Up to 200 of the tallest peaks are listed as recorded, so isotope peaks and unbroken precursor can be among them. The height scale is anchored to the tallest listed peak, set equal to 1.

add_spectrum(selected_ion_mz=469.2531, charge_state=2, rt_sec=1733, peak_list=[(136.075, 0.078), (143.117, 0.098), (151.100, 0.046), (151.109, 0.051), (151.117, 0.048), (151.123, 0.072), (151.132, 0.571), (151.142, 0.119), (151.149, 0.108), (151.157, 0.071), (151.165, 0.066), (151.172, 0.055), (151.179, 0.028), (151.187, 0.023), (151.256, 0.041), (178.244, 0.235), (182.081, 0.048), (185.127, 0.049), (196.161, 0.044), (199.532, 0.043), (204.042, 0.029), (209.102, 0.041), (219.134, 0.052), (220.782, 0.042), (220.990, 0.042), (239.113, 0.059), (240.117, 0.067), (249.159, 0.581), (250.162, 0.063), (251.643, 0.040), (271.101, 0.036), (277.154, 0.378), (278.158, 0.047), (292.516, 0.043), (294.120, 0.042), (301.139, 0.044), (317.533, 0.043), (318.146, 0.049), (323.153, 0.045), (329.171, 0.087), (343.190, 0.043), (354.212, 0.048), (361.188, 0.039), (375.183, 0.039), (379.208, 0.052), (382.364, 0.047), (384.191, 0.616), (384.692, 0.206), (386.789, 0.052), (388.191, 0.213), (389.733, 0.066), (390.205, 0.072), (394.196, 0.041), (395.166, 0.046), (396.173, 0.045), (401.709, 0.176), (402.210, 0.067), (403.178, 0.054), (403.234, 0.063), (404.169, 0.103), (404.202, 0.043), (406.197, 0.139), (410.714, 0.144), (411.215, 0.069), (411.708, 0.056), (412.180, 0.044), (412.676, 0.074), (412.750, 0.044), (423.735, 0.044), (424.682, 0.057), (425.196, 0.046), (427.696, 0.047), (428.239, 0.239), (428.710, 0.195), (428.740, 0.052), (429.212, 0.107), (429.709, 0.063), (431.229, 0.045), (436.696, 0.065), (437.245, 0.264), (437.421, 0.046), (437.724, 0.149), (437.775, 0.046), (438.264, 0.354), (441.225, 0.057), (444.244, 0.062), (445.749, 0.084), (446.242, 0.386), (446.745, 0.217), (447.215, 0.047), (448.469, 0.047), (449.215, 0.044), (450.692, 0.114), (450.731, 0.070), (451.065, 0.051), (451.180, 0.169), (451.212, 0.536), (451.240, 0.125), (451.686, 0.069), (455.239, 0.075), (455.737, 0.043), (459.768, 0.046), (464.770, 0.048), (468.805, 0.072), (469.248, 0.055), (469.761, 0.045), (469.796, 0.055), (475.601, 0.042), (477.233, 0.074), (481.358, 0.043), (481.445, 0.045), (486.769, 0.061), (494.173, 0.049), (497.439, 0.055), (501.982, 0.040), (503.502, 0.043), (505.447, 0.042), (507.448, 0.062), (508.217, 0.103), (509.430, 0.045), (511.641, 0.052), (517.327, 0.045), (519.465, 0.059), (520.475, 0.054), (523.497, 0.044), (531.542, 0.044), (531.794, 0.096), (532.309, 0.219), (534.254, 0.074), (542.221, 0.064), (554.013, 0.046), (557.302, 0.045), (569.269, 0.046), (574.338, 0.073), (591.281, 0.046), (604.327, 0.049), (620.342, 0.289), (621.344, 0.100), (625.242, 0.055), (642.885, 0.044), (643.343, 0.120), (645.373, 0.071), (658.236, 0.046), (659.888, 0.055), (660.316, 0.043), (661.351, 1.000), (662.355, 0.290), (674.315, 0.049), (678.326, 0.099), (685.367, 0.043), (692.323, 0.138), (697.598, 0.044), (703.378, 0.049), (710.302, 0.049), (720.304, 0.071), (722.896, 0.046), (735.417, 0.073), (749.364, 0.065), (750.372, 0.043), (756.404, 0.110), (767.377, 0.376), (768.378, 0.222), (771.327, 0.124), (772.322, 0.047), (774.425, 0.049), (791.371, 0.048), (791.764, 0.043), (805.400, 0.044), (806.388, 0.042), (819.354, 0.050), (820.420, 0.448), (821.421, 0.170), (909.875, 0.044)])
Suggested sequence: YLEAGGTKV
Chance of being right: 99%
PTMs: none; Chemical formula: C42H68N10O14; Theoretical neutral mass: 936.4916 Da; Error: +0.0 ppm; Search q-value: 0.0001; Species: Homo sapiens; Measured neutral mass: 936.492 Da; Stretches of unproven order: Y1-L2
Assignments:
661.351: y7
249.159: a2
820.420: b8
277.154: b2
662.355: y7 iso1
532.309: y6
388.191: b3-H2O
401.709: b8-H2O²⁺
821.421: b8 iso1
410.714: b8²⁺
406.197: b3
692.323: b7
643.343: y7-H2O
136.075: Imm-Y
534.254: b5
477.233: b4
411.215: b8²⁺ iso1
402.210: b8-H2O²⁺ iso1
250.162: a2 iso1
444.244: y5-NH3
379.208: y8-NH3²⁺
674.315: b7-H2O
278.158: b2 iso1
591.281: b6

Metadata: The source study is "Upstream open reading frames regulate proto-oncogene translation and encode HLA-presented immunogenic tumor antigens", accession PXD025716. The sample is from Homo sapiens. Sample details: material: CD34-enriched hematopoietic progenitor cells from mobilized blood; clinical group: benign (no hematological malignancy); extract: HLA class I peptides (W6/32 immunoaffinity); method: nano-LC-MS/MS, Orbitrap Fusion Lumos, CID, positive. No protease was added before measurement. The method of fragmentation was CID.